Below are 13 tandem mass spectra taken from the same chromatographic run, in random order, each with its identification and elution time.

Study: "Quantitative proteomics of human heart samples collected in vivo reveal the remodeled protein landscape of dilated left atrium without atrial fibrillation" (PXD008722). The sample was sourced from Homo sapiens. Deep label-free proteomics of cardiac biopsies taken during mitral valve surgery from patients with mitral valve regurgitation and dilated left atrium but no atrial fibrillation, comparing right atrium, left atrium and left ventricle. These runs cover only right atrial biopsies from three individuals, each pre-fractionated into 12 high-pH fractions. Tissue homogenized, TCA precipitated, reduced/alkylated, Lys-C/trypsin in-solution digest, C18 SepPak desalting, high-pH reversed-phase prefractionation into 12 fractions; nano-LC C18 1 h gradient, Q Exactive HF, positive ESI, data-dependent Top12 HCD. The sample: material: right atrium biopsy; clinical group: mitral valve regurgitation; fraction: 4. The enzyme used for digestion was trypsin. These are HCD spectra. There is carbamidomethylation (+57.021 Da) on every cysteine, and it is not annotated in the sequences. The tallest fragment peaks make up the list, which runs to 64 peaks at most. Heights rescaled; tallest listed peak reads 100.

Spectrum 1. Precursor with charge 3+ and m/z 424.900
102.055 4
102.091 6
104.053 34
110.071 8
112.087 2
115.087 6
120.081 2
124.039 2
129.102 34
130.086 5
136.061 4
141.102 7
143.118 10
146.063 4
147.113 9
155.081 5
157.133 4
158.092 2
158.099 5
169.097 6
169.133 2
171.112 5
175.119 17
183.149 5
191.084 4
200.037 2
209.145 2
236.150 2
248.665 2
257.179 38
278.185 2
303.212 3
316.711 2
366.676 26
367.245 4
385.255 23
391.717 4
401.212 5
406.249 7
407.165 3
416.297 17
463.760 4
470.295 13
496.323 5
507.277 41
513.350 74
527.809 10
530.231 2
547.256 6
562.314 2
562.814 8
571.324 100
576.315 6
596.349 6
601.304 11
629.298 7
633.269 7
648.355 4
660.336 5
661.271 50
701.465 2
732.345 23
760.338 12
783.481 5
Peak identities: 147.113 = y1, 303.212 = y2, 416.297 = y3, 513.350 = y4, 257.179 = y4++, 783.481 = y8, 470.295 = y9++, 527.809 = y10++, 571.324 = y11++, 661.271 = b7, 760.338 = b8, 129.102 = y1-H2O, 130.086 = y1-NH3, 496.323 = y4-NH3, 248.665 = y4-NH3++, 562.314 = y11-H2O++, 562.814 = y11-NH3++, 191.084 = a2, 732.345 = a8, 367.245 = internal-PLR, 104.053 = imm. M, 112.087 = imm. R-NH3
Sequence: MSDRGGGVPLRK
How sure: 99%
Recorded at 11.6 min

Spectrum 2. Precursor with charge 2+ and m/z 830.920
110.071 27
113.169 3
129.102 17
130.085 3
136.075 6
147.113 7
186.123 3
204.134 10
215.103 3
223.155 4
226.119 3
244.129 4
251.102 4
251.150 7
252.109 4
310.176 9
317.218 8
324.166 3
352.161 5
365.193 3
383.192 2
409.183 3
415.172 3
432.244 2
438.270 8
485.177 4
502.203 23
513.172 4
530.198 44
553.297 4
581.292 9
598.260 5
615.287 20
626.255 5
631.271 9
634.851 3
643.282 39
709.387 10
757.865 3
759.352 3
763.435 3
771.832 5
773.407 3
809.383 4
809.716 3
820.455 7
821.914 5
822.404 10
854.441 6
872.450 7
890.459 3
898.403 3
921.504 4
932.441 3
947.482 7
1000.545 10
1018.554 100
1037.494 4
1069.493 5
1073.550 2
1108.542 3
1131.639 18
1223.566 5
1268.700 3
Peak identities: 147.113 = y1, 310.176 = y2, 438.270 = y3, 553.297 = y4, 763.435 = y6, 820.455 = y7, 921.504 = y8, 1018.554 = y9, 1131.639 = y10, 1268.700 = y11, 634.851 = y11++, 773.407 = y13++, 530.198 = b4, 643.282 = b5, 898.403 = b8, 1108.542 = b10, 1223.566 = b11, 757.865 = b13++, 129.102 = y1-H2O, 130.085 = y1-NH3, 1000.545 = y9-H2O, 513.172 = b4-NH3, 626.255 = b5-NH3, 251.102 = a2, 502.203 = a4, 615.287 = a5, 821.914 = parent-H2O++, 822.404 = parent-NH3++, 223.155 = internal-HL-CO, 244.129 = internal-DK, 251.150 = internal-HL, 252.109 = internal-NH, 365.193 = internal-NHL, 383.192 = internal-GPLD, 415.172 = internal-YNH, 581.292 = internal-PTGPLD, 110.071 = imm. H, 136.075 = imm. Y
Sequence: DYNHLPTGPLDKYK
How sure: 99%
Recorded at 34.6 min

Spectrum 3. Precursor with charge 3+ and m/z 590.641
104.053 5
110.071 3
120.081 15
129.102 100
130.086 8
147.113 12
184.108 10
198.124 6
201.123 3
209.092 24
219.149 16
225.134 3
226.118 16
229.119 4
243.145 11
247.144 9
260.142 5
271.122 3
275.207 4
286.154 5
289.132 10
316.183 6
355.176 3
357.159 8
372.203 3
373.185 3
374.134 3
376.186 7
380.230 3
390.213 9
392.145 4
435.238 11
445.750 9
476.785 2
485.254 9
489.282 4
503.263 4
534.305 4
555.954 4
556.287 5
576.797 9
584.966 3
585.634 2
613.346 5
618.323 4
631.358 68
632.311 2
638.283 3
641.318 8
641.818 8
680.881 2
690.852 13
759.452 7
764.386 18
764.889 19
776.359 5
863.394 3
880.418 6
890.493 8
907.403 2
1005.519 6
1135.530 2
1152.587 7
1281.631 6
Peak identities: 147.113 = y1, 275.207 = y2, 435.238 = y3, 534.305 = y4, 631.358 = y5, 316.183 = y5++, 759.452 = y6, 380.230 = y6++, 890.493 = y7, 445.750 = y7++, 1005.519 = y8, 503.263 = y8++, 1152.587 = y9, 576.797 = y9++, 1281.631 = y10, 641.318 = y10++, 690.852 = y11++, 764.386 = y12++, 243.145 = b2, 390.213 = b3, 489.282 = b4, 618.323 = b5, 880.418 = b7, 129.102 = y1-H2O, 130.086 = y1-NH3, 632.311 = y10-H2O++, 225.134 = b2-H2O, 226.118 = b2-NH3, 372.203 = b3-H2O, 373.185 = b3-NH3, 863.394 = b7-NH3, 584.966 = parent-NH3+++, 201.123 = internal-VE-CO, 219.149 = internal-FV-CO, 229.119 = internal-VE, 247.144 = internal-FV, 260.142 = internal-MK, 289.132 = internal-CK, 357.159 = internal-PVC, 374.134 = internal-EFD-H2O, 376.186 = internal-FVE, 392.145 = internal-EFD, 485.254 = internal-KPVC, 104.053 = imm. M, 120.081 = imm. F, 641.818 = y10++ isotope, 764.889 = y12++ isotope
Sequence: NKFVEFDMKPVCKK
How sure: 99%
Recorded at 27.9 min

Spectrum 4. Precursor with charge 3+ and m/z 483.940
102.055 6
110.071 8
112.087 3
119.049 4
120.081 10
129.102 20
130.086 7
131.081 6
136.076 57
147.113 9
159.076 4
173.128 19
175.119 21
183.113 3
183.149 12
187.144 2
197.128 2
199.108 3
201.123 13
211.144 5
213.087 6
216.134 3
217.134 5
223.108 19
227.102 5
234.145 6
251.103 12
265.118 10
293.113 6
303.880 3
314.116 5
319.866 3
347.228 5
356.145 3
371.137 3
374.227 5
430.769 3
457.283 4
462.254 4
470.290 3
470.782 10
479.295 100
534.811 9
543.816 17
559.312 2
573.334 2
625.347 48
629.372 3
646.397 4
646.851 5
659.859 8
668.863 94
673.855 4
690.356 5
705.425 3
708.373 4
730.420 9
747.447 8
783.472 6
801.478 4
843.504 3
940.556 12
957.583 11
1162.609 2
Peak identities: 175.119 = y1, 646.397 = y5, 747.447 = y6, 374.227 = y6++, 430.769 = y7++, 957.583 = y8, 479.295 = y8++, 543.816 = y9++, 625.347 = y10++, 668.863 = y11++, 201.123 = b2, 629.372 = y5-NH3, 730.420 = y6-NH3, 843.504 = y7-NH3, 940.556 = y8-NH3, 470.290 = y8-H2O++, 470.782 = y8-NH3++, 534.811 = y9-H2O++, 659.859 = y11-H2O++, 183.113 = b2-H2O, 173.128 = a2, 183.149 = internal-PI-CO, 199.108 = internal-EP-CO, 211.144 = internal-PI, 223.108 = internal-SY-CO, 227.102 = internal-EP, 251.103 = internal-SY, 265.118 = internal-YE-CO, 293.113 = internal-YE, 102.055 = imm. E, 112.087 = imm. R-NH3, 136.076 = imm. Y
Sequence: ISYEPITTTLRR
How sure: 99%
Recorded at 35.7 min

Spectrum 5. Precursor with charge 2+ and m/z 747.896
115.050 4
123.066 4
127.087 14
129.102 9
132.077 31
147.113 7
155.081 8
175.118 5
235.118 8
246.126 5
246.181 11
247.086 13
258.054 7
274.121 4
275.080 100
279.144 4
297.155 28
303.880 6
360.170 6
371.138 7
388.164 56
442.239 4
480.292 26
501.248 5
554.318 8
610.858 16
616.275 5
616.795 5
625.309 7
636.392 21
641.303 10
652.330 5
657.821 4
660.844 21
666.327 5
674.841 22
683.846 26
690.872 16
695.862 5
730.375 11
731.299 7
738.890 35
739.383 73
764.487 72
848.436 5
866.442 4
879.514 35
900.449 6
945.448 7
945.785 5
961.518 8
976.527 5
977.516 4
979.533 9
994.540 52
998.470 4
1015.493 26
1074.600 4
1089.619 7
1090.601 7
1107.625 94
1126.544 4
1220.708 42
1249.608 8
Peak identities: 147.113 = y1, 246.181 = y2, 480.292 = y4, 636.392 = y5, 764.487 = y6, 879.514 = y7, 994.540 = y8, 1107.625 = y9, 554.318 = y9++, 1220.708 = y10, 610.858 = y10++, 690.872 = y11++, 275.080 = b2, 388.164 = b3, 501.248 = b4, 616.275 = b5, 731.299 = b6, 1015.493 = b8, 1249.608 = b10, 625.309 = b10++, 674.841 = b11++, 129.102 = y1-H2O, 976.527 = y8-H2O, 977.516 = y8-NH3, 1089.619 = y9-H2O, 1090.601 = y9-NH3, 258.054 = b2-NH3, 371.138 = b3-NH3, 998.470 = b8-NH3, 616.795 = b10-NH3++, 666.327 = b11-NH3++, 247.086 = a2, 360.170 = a3, 738.890 = parent-H2O++, 739.383 = parent-NH3++, 235.118 = internal-PH, 246.126 = internal-CI-CO, 274.121 = internal-CI
Sequence: NCILDDKRPHVK
How sure: 99%
Recorded at 16.5 min

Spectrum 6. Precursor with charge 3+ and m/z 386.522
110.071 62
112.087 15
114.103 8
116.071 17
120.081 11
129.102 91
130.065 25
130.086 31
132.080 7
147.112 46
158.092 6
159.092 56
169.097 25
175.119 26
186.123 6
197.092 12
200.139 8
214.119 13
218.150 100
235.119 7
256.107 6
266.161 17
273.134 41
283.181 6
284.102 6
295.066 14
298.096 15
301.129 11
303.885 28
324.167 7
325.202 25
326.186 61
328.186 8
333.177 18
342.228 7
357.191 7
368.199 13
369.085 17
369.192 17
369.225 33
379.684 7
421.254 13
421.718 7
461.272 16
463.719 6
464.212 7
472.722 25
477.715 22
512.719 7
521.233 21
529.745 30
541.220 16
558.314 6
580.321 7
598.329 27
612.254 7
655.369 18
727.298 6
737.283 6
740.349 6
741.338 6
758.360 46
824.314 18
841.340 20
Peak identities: 147.112 = y1, 218.150 = y2, 333.177 = y3, 461.272 = y4, 598.329 = y5, 758.360 = y6, 379.684 = y6++, 472.722 = y7++, 529.745 = y8++, 214.119 = b2, 129.102 = y1-H2O, 130.086 = y1-NH3, 200.139 = y2-H2O, 580.321 = y5-H2O, 740.349 = y6-H2O, 741.338 = y6-NH3, 463.719 = y7-H2O++, 464.212 = y7-NH3++, 521.233 = y8-NH3++, 197.092 = b2-NH3, 186.123 = a2, 266.161 = internal-HK, 273.134 = internal-NW-CO, 298.096 = internal-CH, 301.129 = internal-NW, 541.220 = internal-CHKD, 110.071 = imm. H, 159.092 = imm. W
Sequence: VNWCHKDAK
How sure: 99%
Recorded at 8.5 min

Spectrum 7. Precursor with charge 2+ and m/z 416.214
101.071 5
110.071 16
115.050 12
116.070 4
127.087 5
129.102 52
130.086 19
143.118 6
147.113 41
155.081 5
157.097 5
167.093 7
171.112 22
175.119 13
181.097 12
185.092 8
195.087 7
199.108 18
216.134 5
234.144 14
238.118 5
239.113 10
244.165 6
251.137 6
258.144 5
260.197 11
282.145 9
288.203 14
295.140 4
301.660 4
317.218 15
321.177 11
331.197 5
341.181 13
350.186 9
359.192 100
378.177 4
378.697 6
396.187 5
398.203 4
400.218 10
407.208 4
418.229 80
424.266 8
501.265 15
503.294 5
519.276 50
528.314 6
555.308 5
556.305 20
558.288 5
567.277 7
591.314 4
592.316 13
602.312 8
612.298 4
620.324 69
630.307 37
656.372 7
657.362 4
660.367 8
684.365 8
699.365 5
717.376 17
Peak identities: 147.113 = y1, 234.144 = y2, 321.177 = y3, 418.229 = y4, 519.276 = y5, 620.324 = y6, 717.376 = y7, 359.192 = y7++, 115.050 = b2, 129.102 = y1-H2O, 130.086 = y1-NH3, 216.134 = y2-H2O, 400.218 = y4-H2O, 501.265 = y5-H2O, 251.137 = y5-H2O++, 602.312 = y6-H2O, 301.660 = y6-H2O++, 699.365 = y7-H2O, 350.186 = y7-H2O++, 378.697 = y8-H2O++, 295.140 = b4-H2O, 396.187 = b5-H2O, 407.208 = parent-H2O++, 127.087 = internal-GP-CO, 155.081 = internal-GP, 157.097 = internal-PS-CO, 171.112 = internal-PT-CO, 181.097 = internal-PT-H2O, 185.092 = internal-PS, 199.108 = internal-PT
Sequence: GGPTTPSSK
How sure: 99%
Recorded at 6.1 min

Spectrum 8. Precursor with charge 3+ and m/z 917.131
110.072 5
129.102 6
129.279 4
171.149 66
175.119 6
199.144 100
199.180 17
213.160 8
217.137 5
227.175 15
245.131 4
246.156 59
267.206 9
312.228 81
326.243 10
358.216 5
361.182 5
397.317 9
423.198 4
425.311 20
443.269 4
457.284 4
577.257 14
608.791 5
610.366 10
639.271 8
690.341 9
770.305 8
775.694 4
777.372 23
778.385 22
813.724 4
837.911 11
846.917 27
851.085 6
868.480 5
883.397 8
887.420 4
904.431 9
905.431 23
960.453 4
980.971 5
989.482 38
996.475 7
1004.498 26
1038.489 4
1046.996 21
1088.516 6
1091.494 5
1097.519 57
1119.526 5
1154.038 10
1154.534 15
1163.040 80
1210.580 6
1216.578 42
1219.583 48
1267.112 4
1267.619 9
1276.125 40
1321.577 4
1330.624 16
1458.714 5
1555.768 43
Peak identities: 175.119 = y1, 246.156 = y2, 361.182 = y3, 577.257 = y5, 690.341 = y6, 777.372 = y7, 905.431 = y8, 1004.498 = y9, 1119.526 = y10, 1216.578 = y11, 608.791 = y11++, 1330.624 = y12, 1458.714 = y13, 1555.768 = y14, 778.385 = y14++, 846.917 = y15++, 904.431 = y16++, 989.482 = y18++, 1046.996 = y19++, 1097.519 = y20++, 1163.040 = y21++, 1219.583 = y22++, 1276.125 = y23++, 851.085 = y23+++, 199.144 = b2, 312.228 = b3, 425.311 = b4, 887.420 = y8-H2O, 837.911 = y15-H2O++, 980.971 = y18-NH3++, 1038.489 = y19-NH3++, 1088.516 = y20-H2O++, 1154.038 = y21-H2O++, 1154.534 = y21-NH3++, 1210.580 = y22-H2O++, 1267.112 = y23-H2O++, 1267.619 = y23-NH3++, 171.149 = a2, 397.317 = a4, 199.180 = internal-LL-CO, 213.160 = internal-VL, 217.137 = internal-LM-CO, 227.175 = internal-LL, 245.131 = internal-LM, 326.243 = internal-VLL, 358.216 = internal-LLM, 423.198 = internal-GIDH, 457.284 = internal-VLLM, 110.072 = imm. H
Sequence: VVLLMTDGIDHPKNPDVQSISEDAR
How sure: 99%
Recorded at 46.0 min

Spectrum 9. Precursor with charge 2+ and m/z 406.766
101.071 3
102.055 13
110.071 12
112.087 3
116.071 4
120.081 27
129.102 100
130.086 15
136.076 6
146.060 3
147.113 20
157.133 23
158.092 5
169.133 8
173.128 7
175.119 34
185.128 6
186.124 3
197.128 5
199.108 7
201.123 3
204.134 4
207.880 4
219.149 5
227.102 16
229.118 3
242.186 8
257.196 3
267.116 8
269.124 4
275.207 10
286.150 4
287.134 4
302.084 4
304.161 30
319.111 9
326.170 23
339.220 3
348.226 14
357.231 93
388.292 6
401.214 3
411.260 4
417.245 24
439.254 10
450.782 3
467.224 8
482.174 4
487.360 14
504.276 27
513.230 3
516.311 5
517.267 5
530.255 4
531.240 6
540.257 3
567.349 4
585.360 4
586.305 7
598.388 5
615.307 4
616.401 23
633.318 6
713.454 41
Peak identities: 147.113 = y1, 275.207 = y2, 388.292 = y3, 487.360 = y4, 616.401 = y5, 713.454 = y6, 357.231 = y6++, 197.128 = b2, 326.170 = b3, 129.102 = y1-H2O, 130.086 = y1-NH3, 257.196 = y2-H2O, 598.388 = y5-H2O, 348.226 = y6-H2O++, 169.133 = a2, 439.254 = internal-PEVI, 567.349 = internal-PEVIK, 102.055 = imm. E
Sequence: VPEVIKK
How sure: 95%
Recorded at 13.1 min

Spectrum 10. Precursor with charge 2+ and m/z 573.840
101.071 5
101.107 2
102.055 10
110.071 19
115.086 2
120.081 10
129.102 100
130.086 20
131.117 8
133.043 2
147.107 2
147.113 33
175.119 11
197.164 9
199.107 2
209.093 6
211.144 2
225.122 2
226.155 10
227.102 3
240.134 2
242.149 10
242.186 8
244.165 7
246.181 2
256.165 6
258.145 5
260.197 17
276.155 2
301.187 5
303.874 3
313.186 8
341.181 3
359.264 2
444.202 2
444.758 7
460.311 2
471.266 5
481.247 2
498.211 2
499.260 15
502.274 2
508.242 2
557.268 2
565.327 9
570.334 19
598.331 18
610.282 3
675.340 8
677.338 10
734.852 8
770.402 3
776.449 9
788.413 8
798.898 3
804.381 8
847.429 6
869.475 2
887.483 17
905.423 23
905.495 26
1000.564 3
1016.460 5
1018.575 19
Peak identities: 147.113 = y1, 260.197 = y2, 359.264 = y3, 460.311 = y4, 776.449 = y7, 905.495 = y8, 1018.575 = y9, 242.186 = b2, 788.413 = b7, 887.483 = b8, 1000.564 = b9, 129.102 = y1-H2O, 130.086 = y1-NH3, 770.402 = b7-H2O, 869.475 = b8-H2O, 101.107 = a1, 565.327 = parent-NH3++, 102.055 = imm. E
Sequence: KIENTTTVLK
How sure: 99%
Recorded at 16.7 min

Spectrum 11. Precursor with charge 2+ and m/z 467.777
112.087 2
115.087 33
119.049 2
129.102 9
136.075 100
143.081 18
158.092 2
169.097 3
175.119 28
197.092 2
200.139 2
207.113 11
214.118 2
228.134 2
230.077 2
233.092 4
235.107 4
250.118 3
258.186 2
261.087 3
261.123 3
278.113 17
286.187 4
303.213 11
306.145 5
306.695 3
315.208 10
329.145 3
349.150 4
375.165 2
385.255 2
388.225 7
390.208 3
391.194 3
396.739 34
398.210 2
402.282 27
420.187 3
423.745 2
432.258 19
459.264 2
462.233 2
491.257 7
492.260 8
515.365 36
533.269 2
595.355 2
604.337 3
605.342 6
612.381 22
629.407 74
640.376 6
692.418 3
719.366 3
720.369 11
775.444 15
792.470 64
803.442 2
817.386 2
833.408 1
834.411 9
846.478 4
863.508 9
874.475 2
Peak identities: 175.119 = y1, 303.213 = y2, 402.282 = y3, 515.365 = y4, 258.186 = y4++, 629.407 = y5, 315.208 = y5++, 792.470 = y6, 396.739 = y6++, 863.508 = y7, 432.258 = y7++, 143.081 = b2, 306.145 = b3, 420.187 = b4, 533.269 = b5, 158.092 = y1-NH3, 286.187 = y2-NH3, 385.255 = y3-NH3, 612.381 = y5-NH3, 306.695 = y5-NH3++, 775.444 = y6-NH3, 388.225 = y6-NH3++, 846.478 = y7-NH3, 423.745 = y7-NH3++, 115.087 = a2, 459.264 = parent-NH3++, 200.139 = internal-NL-CO, 207.113 = internal-AY-CO, 228.134 = internal-NL, 235.107 = internal-AY, 250.118 = internal-YN-CO, 278.113 = internal-YN, 349.150 = internal-AYN, 391.194 = internal-YNL, 462.233 = internal-AYNL, 112.087 = imm. R-NH3, 136.075 = imm. Y
Sequence: AAYNLVKR
How sure: 99%
Recorded at 16.1 min

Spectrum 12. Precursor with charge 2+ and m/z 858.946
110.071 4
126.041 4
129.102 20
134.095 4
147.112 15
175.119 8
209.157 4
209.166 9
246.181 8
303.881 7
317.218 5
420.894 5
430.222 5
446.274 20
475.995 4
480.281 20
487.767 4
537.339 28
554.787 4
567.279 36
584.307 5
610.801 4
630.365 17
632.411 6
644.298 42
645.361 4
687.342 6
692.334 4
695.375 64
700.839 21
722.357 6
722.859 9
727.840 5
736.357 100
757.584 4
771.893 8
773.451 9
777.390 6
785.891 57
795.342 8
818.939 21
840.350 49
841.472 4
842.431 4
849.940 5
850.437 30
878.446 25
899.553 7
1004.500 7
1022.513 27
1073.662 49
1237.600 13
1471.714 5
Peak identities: 147.112 = y1, 246.181 = y2, 317.218 = y3, 480.281 = y4, 1022.513 = y9, 430.222 = b3, 567.279 = b4, 695.375 = b5, 554.787 = b9++, 1237.600 = b10, 700.839 = b11++, 1471.714 = b12, 736.357 = b12++, 785.891 = b13++, 129.102 = y1-H2O, 1004.500 = y9-H2O, 771.893 = y13-H2O++, 727.840 = b12-NH3++, 849.940 = parent-H2O++, 850.437 = parent-NH3++, 110.071 = imm. H
Sequence: RCIHKPTSQEYAVK
How sure: 99%
Recorded at 11.9 min

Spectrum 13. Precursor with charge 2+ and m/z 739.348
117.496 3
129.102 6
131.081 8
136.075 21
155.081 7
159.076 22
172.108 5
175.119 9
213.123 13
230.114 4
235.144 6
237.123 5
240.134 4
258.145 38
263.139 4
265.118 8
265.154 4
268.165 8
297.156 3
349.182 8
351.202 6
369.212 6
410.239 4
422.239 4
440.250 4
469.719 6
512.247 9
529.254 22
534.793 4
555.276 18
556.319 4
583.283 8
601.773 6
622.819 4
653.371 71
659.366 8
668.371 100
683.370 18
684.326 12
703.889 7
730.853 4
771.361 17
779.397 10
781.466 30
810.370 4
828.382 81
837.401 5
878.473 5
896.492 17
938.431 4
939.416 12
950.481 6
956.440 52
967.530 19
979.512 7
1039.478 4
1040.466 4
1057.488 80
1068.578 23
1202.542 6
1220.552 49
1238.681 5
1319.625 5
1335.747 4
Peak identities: 175.119 = y1, 349.182 = y3, 512.247 = y4, 583.283 = y5, 684.326 = y6, 771.361 = y7, 828.382 = y8, 956.440 = y9, 1057.488 = y10, 529.254 = y10++, 1220.552 = y11, 1319.625 = y12, 159.076 = b2, 258.145 = b3, 810.370 = y8-H2O, 938.431 = y9-H2O, 939.416 = y9-NH3, 469.719 = y9-H2O++, 1039.478 = y10-H2O, 1040.466 = y10-NH3, 1202.542 = y11-H2O, 601.773 = y11-H2O++, 240.134 = b3-H2O, 131.081 = a2, 230.114 = internal-TQ, 235.144 = internal-VY-CO, 237.123 = internal-YT-CO, 263.139 = internal-VY, 265.118 = internal-YT, 136.075 = imm. Y
Sequence: SAVYTQGSTAYSSR
How sure: 99%
Likely interfering peptide: YAAGHTVHLPPCR, 2+, precursor 739.87. Ions: 779.397 = y6, 837.401 = b8, 950.481 = b9, 979.512 = y8
Recorded at 20.7 min